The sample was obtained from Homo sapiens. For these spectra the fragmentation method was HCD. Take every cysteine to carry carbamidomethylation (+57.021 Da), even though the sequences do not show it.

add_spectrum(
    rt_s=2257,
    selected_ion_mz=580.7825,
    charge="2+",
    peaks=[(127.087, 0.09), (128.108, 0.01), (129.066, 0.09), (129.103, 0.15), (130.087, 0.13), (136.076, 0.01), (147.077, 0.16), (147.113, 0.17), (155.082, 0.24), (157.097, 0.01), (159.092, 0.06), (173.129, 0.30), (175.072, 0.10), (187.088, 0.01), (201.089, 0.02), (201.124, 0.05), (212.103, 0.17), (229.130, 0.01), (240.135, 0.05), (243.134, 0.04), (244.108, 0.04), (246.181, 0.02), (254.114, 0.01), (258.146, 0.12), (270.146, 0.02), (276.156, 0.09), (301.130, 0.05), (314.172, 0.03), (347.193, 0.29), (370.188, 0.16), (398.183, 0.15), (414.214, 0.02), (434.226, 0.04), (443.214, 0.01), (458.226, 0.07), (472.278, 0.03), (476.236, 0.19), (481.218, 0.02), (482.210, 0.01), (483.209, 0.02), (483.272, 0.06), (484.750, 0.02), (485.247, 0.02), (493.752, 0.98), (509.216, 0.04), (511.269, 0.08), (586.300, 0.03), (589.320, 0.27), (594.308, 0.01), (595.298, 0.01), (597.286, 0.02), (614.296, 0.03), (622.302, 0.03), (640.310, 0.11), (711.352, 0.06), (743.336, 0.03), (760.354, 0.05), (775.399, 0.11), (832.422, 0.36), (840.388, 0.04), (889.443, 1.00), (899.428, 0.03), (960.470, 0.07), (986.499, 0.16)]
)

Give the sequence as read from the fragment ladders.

The 2+ precursor at m/z 580.7825 corresponds to a neutral mass of 1159.550 Da.

With water plus a proton (19.018) as the starting point, the y ladder from the C-terminus reads:
y1 147.113: +128.095 = K
y2 276.156: +129.043 = E
y3 347.193: +71.037 = A
y4 476.236: +129.043 = E
y5 589.320: +113.084 = L/I
y6 775.399: +186.079 = W
y7 832.422: +57.023 = G
y8 889.443: +57.021 = G
y9 986.499: +97.056 = P
MH+ exceeds the last y ion by 174.06, corresponding to maybe S + S

These singly charged ions give only part of the sequence: [gap 174.06]PGGWLEAEK. Leu and Ile weigh the same, so both are written L.

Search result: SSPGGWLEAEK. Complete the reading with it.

174.06: SS, 174.064 by calculation
Total: 1159.551 Da calculated, 1159.550 Da from the precursor.

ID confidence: very strong
Marked peaks:
127.09: int(PG-CO)
129.10: y1-H2O+
130.09: y1-NH3+
147.08: a2+
147.11: y1+
155.08: int(PG)
159.09: imm W
175.07: b2+
201.09: int(EA)
212.10: int(PGG)
243.13: int(LE)
244.11: int(GW)
254.11: b3-H2O+
258.15: y2-H2O+
276.16: y2+
301.13: int(GGW)
314.17: int(LEA)
347.19: y3+
398.18: int(PGGW)
414.21: int(GGWL)
443.21: int(LEAE)
458.23: y4-H2O+
476.24: y4+
484.75: y9-H2O++
485.25: y9-H2O++ iso1
493.75: y9++
511.27: int(PGGWL)
589.32: y5+
640.31: int(PGGWLE)
775.40: y6+
832.42: y7+
889.44: y8+
986.50: y9+